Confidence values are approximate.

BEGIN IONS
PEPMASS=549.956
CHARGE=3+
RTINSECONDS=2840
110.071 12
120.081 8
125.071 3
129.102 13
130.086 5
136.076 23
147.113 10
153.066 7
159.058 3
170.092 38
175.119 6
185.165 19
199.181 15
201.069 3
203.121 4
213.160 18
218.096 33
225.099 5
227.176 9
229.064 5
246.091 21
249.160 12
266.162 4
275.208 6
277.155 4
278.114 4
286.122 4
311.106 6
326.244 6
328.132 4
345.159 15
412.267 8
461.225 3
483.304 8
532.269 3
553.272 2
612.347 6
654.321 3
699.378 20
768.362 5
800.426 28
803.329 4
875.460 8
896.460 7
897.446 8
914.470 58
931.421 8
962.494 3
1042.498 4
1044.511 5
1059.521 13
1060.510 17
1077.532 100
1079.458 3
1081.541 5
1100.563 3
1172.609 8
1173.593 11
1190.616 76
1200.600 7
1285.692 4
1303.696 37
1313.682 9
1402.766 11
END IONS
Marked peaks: 110.07 (Imm-H), 129.10 (y1-H2O), 130.09 (y1-NH3), 136.08 (Imm-Y), 147.11 (y1), 185.17 (internal-VI-CO), 199.18 (internal-IL-CO), 213.16 (internal-VI), 218.10 (a2), 227.18 (internal-IL), 229.06 (b2-NH3), 246.09 (b2), 249.16 (internal-LY-CO), 266.16 (internal-HK), 275.21 (y2), 277.16 (internal-LY), 278.11 (internal-YN), 326.24 (internal-VIL), 328.13 (b3-NH3), 345.16 (b3), 412.27 (y3), 483.30 (y4), 612.35 (y5), 699.38 (y6), 800.43 (y7), 896.46 (y8-H2O), 897.45 (y8-NH3), 914.47 (y8), 1059.52 (y9-H2O), 1060.51 (y9-NH3), 1077.53 (y9), 1172.61 (y10-H2O), 1173.59 (y10-NH3), 1190.62 (y10), 1285.69 (y11-H2O), 1303.70 (y11), 1402.77 (y12)
Assignment: NMVILYNTSEAHKK [0.99]
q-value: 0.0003
Precursor neutral mass: 1646.846 Da

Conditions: Digestion protease: trypsin. For these measurements the instrument was Orbitrap Exploris 480.